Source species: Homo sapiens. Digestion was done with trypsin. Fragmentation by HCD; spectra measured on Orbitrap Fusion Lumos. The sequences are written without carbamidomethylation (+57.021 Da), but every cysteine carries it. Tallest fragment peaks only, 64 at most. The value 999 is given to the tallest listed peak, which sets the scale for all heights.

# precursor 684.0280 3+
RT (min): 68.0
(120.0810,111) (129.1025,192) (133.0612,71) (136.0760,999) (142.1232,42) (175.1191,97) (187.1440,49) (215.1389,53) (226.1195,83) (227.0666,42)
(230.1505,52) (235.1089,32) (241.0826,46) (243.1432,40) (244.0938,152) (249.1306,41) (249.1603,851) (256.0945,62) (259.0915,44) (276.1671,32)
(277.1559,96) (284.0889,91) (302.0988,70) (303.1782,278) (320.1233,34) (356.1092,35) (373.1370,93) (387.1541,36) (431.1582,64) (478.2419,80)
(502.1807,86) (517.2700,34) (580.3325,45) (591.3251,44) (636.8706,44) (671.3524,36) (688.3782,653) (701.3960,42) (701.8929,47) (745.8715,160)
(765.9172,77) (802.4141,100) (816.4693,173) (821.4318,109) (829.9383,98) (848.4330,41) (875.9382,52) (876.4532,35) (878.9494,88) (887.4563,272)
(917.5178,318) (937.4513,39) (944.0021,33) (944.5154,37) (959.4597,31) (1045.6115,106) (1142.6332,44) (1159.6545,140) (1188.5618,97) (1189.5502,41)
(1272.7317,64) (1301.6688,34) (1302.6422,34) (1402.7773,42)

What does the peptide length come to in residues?
16 residues long.

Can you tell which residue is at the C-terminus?
R, that is, arginine.

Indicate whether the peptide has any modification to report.
Yes, the peptide carries oxidation on W14.

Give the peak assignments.
y1 175.1191 | y2 276.1671 | y3 478.2419 | y4 591.3251 | y5 688.3782 | y6 816.4693 | y7 917.5178 | y8 1045.6115 | y9 1159.6545 | y9^2 580.3325 | y10 1272.7317 | y10^2 636.8706 | y11^2 701.3960 | y12^2 765.9172 | y13^2 829.9383 | y14^2 887.4563 | y15^2 944.0021 | b2 277.1559 | y5-NH3 671.3524 | y9-NH3 1142.6332 | y13-NH3^2 821.4318 | b14-H2O^2 878.9494 | a2 249.1603 | int KT 230.1505 | int EE-H2O 241.0826 | int NK 243.1432 | int DQ 244.0938 | int EE 259.0915 | int DQE 373.1370 | int QEE 387.1541 | int DQEE 502.1807 | imm. Y 136.0760 | y11^2 isotope 701.8929

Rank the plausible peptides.
YIDQEELNKTKPIW[+15.9949]TR
Confidence: fairly confident, 90%

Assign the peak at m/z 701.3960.
What appears at m/z 701.3960 is y11^2, namely the last 11 residues (ELNKTKPIWTR), charge 2+.

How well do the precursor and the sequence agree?
The calculated m/z is 684.0250, so the error is +4.4 ppm.

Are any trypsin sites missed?
Missed cleavages: 1; C-terminal to K9.

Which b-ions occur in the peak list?
b2.